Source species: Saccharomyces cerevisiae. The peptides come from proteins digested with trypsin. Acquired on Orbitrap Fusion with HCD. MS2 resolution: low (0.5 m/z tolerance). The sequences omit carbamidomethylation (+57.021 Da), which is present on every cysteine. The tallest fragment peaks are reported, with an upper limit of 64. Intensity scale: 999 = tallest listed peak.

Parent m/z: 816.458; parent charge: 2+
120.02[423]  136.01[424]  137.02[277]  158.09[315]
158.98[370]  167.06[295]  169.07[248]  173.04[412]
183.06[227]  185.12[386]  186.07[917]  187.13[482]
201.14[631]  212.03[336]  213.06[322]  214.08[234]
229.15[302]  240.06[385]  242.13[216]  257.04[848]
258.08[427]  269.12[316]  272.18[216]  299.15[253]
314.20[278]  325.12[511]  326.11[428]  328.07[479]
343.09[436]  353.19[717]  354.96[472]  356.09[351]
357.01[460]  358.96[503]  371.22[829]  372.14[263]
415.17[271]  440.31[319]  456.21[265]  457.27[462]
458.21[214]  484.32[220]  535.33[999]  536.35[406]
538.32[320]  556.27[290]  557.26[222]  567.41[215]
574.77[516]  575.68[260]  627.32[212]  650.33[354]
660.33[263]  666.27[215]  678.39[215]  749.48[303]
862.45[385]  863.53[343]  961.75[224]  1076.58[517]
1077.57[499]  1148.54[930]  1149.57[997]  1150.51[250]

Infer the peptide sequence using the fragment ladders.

Precursor neutral mass is 1630.901 Da (m/z 816.458, charge state 2+).

Beginning at water plus a proton (19.018), read the y ions from the C-terminus:
y? 212.03: +193.01 = a gap, left open
y? 325.12: +113.09 = L/I
y? 535.33: +210.21 = possibly L/I + P (order not shown)
y? 650.33: +115.00 = D
y? 749.48: +99.15 = V
y? 862.45: +112.97 = L/I
y? 961.75: +99.30 = V
y? 1076.58: +114.83 = D
Difference between MH+ and the last y ion: 555.33 = a gap, left open

We read the b series from the N-terminus, starting from a proton (1.007):
b2 186.07: +185.06 = possibly A + N, or G + K/Q (order not shown)
b3 257.04: +70.97 = A
b4 328.07: +71.03 = A
b5 457.27: +129.20 = E
b6 556.27: +99.00 = V

Partial sequence: <gap 185.06>AAEVDVLVD<gap 210.21>L<gap 193.01>. L stands for leucine or isoleucine, which have the same mass.

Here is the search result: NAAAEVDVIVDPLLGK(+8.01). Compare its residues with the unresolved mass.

- NA: calculated 185.080, observed 185.06
- PL: calculated 210.137, observed 210.21
- GK(+8.01): calculated 193.131, observed 193.01
Whole peptide: calculated 1630.902 Da, measured 1630.901.

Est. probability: 0.99
Fragment matches: 212.03 (y2), 325.12 (y3), 535.33 (y5), 650.33 (y6), 749.48 (y7), 862.45 (y8), 961.75 (y9), 1076.58 (y10), 186.07 (b2), 257.04 (b3), 328.07 (b4), 457.27 (b5), 556.27 (b6), 169.07 (b2-NH3), 240.06 (b3-NH3), 158.09 (a2), 229.15 (a3), 536.35 (y5 isotope)